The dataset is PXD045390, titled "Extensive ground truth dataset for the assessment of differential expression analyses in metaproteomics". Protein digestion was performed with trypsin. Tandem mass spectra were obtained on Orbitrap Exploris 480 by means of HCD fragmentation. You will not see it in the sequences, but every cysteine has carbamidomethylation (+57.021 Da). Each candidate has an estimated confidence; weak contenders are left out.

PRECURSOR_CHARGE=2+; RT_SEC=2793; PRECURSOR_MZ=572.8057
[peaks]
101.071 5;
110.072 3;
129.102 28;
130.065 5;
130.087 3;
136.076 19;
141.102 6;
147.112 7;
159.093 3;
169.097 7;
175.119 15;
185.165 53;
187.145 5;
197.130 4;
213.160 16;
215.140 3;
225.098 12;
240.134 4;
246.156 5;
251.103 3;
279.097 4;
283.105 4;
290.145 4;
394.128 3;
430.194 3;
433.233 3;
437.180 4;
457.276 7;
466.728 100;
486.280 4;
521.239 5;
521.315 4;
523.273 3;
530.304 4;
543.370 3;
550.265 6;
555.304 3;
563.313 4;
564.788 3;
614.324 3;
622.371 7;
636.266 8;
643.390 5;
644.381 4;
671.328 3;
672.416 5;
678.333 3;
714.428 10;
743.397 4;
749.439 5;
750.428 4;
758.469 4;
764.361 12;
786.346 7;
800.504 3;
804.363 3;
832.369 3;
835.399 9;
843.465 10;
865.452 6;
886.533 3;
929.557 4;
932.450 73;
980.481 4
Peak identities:
y1+	147.11
y4+	521.24
y5+	636.27
y6+	764.36
y7+	835.40
y8+	932.45
y8++	466.73
y9++	523.27
b2+	213.16
y1-H2O+	129.10
y1-NH3+	130.09
b8-H2O+	865.45
b8-H2O++	433.23
b9-H2O+	980.48
a2+	185.17
int. PA-CO	141.10
int. PA	169.10
imm(Q)	101.07
Proposed peptide: VIPAKDMQDK (high)
Modified residues: none
Monoisotopic mass: 1143.5958 Da
Mass error: +0.9 ppm
Bond coverage: 7 of 9
Peptide ends: one end was not made by the enzyme
Order not fixed by the main ion series: M7-D9